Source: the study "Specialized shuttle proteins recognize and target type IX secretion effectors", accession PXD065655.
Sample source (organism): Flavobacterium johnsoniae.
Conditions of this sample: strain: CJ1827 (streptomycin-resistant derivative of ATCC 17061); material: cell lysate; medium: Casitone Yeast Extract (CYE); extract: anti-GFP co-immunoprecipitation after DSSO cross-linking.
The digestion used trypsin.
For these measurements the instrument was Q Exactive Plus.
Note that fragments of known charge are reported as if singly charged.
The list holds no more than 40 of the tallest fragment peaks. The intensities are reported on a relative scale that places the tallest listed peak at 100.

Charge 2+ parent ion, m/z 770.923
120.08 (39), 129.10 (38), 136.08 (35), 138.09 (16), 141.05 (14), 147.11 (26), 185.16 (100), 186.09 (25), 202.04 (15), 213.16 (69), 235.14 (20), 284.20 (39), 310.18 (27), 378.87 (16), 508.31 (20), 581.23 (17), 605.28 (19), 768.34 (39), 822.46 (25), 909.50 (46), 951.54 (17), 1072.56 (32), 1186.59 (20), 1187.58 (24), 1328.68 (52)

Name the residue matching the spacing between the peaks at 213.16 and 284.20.
The spacing of 71.04 matches alanine (A), whose residue mass is 71.04.

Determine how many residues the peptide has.
Number of residues: 15.

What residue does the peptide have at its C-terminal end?
Lysine [K].

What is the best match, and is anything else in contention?
VIAANYSGGSIVVYK
Probability: 99%
Next best: -

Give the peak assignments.
129.10 y(1)-H2O, 136.08 imm(Y), 147.11 y(1), 185.16 a(2), 186.09 int. AN, 213.16 b(2), 284.20 b(3), 310.18 y(2), 508.31 y(4), 822.46 y(8), 909.50 y(9), 1072.56 y(10), 1328.68 y(13)

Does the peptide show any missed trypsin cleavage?
None were missed.

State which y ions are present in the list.
y1, y2, y4, y8, y9, y10 and y13.

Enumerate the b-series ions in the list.
b2 and b3.

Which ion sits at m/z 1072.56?
m/z 1072.56, ion y(10), the last 10 residues (YSGGSIVVYK), charge 1+.